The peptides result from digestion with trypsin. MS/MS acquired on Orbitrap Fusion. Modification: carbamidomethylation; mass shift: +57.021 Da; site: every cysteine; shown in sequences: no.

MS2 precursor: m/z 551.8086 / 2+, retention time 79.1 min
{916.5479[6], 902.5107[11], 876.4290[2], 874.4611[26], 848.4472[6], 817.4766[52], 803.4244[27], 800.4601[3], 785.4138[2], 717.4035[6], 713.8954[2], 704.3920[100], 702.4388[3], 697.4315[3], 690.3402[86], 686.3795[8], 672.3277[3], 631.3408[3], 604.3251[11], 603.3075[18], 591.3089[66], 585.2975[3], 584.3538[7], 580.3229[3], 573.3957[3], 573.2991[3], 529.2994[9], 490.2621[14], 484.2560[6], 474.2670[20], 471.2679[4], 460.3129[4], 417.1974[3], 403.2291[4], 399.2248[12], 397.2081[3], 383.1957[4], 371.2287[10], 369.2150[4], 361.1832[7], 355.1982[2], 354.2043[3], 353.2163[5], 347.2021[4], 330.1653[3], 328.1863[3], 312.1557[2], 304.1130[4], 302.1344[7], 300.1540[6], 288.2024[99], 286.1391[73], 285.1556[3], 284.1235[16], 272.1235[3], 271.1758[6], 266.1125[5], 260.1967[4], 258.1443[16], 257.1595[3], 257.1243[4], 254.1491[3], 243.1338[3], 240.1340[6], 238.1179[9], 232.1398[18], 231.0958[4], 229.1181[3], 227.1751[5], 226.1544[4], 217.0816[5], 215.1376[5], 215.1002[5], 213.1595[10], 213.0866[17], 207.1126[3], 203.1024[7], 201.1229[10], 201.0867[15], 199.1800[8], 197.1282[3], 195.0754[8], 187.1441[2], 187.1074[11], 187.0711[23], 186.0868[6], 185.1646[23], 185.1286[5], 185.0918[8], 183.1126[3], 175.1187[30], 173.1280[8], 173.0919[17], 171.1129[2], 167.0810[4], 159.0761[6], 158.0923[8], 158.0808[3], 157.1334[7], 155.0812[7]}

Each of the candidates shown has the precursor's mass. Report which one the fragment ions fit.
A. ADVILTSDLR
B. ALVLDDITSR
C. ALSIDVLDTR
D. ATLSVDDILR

A
Counting the matched b and y ions gives 11 for A, 3 for B, 2 for C and 4 for D.

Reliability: near certain, 99%
Fragment matches:
158.09 y1-NH3
159.08 a2
175.12 y1
185.16 int(VI-CO)
187.07 b2
187.11 int(DV-CO)
187.14 int(LT-CO)
197.13 int(LT-H2O)
199.18 int(IL-CO)
201.12 int(DL-CO)
213.16 int(VI)
215.10 int(DV)
215.14 int(LT)
227.18 int(IL)
229.12 int(DL)
258.14 a3
271.18 y2-NH3
286.14 b3
288.20 y2
304.11 int(TSD)
328.19 int(DVI)
371.23 a4
399.22 b4
403.23 y3
417.20 int(LTSD)
490.26 y4
573.30 y5-H2O
591.31 y5
686.38 y6-H2O
704.39 y6
817.48 y7
916.55 y8